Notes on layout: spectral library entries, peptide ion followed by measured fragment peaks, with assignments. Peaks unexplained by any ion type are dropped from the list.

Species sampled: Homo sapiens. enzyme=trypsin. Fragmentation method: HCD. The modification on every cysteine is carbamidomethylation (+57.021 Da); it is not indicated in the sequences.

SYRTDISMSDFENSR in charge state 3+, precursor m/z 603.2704
102.06 ... 17.6 [Imm-E]
104.05 ... 61.0 [Imm-M]
120.08 ... 67.8 [Imm-F]
136.08 ... 28.2 [Imm-Y]
158.09 ... 14.8 [y1-NH3]
173.13 ... 12.3 [internal IS-CO]
175.12 ... 22.9 [y1]
191.08 ... 14.6 [internal SM-CO]
201.12 ... 14.5 [internal IS]
203.07 ... 11.7 [internal SD]
219.08 ... 10.0 [internal SM]
229.12 ... 5.2 [internal DI]
249.12 ... 6.4 [internal FE-CO]
262.15 ... 13.9 [y2]
277.12 ... 5.8 [internal FE]
326.66 ... 13.4 [y5(2+)]
376.19 ... 35.4 [y3]
412.20 ... 15.9 [b7(2+)]
505.24 ... 58.1 [y4]
623.28 ... 61.1 [b5]
652.31 ... 93.1 [y5]
736.36 ... 40.2 [b6]
767.34 ... 63.8 [y6]
805.39 ... 46.3 [b7-H2O]
806.38 ... 13.6 [b7-NH3]
823.40 ... 74.9 [b7]
836.35 ... 10.8 [y7-H2O]
854.37 ... 100.0 [y7]
926.45 ... 6.0 [a8]
954.43 ... 23.2 [b8]
985.40 ... 14.0 [y8]
1156.49 ... 17.8 [b10]
Confidence: 0.99